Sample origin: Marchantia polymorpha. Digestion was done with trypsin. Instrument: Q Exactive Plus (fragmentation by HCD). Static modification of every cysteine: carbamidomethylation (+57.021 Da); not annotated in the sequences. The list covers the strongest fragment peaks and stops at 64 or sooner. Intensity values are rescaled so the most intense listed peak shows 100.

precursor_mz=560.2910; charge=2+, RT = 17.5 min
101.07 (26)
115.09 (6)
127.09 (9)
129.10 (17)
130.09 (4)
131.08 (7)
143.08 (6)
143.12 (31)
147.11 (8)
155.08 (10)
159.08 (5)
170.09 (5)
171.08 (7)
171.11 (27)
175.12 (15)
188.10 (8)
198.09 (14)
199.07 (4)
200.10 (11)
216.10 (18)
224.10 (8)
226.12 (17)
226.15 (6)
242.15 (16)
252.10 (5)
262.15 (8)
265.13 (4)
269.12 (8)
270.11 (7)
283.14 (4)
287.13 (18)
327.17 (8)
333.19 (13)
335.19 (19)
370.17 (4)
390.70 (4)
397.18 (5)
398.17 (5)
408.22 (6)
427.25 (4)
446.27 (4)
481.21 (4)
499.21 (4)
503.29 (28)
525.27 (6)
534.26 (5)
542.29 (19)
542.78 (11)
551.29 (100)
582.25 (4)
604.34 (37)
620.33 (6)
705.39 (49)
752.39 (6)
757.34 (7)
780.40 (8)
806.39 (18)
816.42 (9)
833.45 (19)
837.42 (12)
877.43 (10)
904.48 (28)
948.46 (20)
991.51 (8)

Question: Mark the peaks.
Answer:
m/z 101.07: a1
m/z 131.08: int. SA-CO
m/z 143.12: int. GL-CO
m/z 159.08: int. SA
m/z 171.11: int. GL
m/z 175.12: y1
m/z 188.10: a2
m/z 198.09: b2-H2O
m/z 199.07: b2-NH3
m/z 200.10: int. AQ
m/z 216.10: b2
m/z 242.15: int. GLA
m/z 262.15: y2
m/z 269.12: b3-H2O
m/z 270.11: b3-NH3
m/z 287.13: b3
m/z 333.19: y3
m/z 397.18: b4-H2O
m/z 398.17: b4-NH3
m/z 408.22: y8-H2O++
m/z 446.27: y4
m/z 499.21: b5-NH3
m/z 503.29: y5
m/z 551.29: p-H2O++
m/z 604.34: y6
m/z 705.39: y7
m/z 816.42: y8-NH3
m/z 833.45: y8
m/z 904.48: y9
m/z 991.51: y10

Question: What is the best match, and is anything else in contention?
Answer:
- QSAQTTGLASR [firm, 99%]

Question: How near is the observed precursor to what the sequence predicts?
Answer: Using the theoretical m/z of 560.2913, one obtains an error of -0.5 ppm.

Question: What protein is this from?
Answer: Sulfhydryl oxidase (AXG93_3017s1150, A0A176WJ25), residues 271 to 281.